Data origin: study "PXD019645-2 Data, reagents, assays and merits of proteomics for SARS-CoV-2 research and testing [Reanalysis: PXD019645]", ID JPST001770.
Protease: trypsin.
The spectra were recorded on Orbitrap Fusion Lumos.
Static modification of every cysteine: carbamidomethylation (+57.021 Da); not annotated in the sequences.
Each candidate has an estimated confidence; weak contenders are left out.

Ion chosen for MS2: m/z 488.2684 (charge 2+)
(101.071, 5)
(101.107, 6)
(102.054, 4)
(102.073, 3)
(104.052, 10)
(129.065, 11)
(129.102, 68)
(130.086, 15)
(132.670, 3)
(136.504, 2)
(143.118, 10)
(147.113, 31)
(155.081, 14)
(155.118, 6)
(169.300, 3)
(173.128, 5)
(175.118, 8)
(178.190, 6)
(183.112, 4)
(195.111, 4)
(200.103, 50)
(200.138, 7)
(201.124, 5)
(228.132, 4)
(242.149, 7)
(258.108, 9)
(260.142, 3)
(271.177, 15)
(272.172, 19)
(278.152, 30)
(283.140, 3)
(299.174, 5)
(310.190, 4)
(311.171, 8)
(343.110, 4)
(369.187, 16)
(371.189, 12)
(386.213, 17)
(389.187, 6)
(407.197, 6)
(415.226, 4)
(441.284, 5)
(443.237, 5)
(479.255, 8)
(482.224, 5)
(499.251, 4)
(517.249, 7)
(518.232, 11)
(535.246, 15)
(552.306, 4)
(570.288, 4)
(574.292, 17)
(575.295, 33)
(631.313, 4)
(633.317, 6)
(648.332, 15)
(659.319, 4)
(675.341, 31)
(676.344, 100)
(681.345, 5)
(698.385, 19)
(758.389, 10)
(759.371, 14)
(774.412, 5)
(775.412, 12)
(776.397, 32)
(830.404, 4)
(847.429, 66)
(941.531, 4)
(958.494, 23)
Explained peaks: {"147.113": "y(1)", "278.152": "y(2)", "407.197": "y(3)", "535.246": "y(4)", "648.332": "y(5)", "776.397": "y(6)", "847.429": "y(7)", "200.138": "b(2)", "441.284": "b(4)", "698.385": "b(6)", "129.102": "y(1)-H2O", "130.086": "y(1)-NH3", "260.142": "y(2)-H2O", "389.187": "y(3)-H2O", "517.249": "y(4)-H2O", "518.232": "y(4)-NH3", "631.313": "y(5)-NH3", "758.389": "y(6)-H2O", "759.371": "y(6)-NH3", "830.404": "y(7)-NH3", "183.112": "b(2)-NH3", "310.190": "b(3)-H2O", "311.171": "b(3)-NH3", "552.306": "b(5)-NH3", "681.345": "b(6)-NH3", "101.107": "a(1)", "479.255": "precursor-H2O 2+", "371.189": "internal IQE", "499.251": "internal QIQE", "101.071": "imm(Q)", "102.054": "imm(E)", "104.052": "imm(M)"}
Best candidate: KAQIQEMK
Confidence: secure
PTMs: none
Elemental formula: C41H74N12O13S
Share of listed intensity explained: 48%
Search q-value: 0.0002
Neutral mass: 974.522 Da
Probable co-eluting peptide: AGAVTSTPNR/2 at m/z 487.26, with b(2) 129.065, y(1) 175.118, b(3) 200.103, y(3) 386.213, y(5) 574.292, y(6) 675.341, y(7) 774.412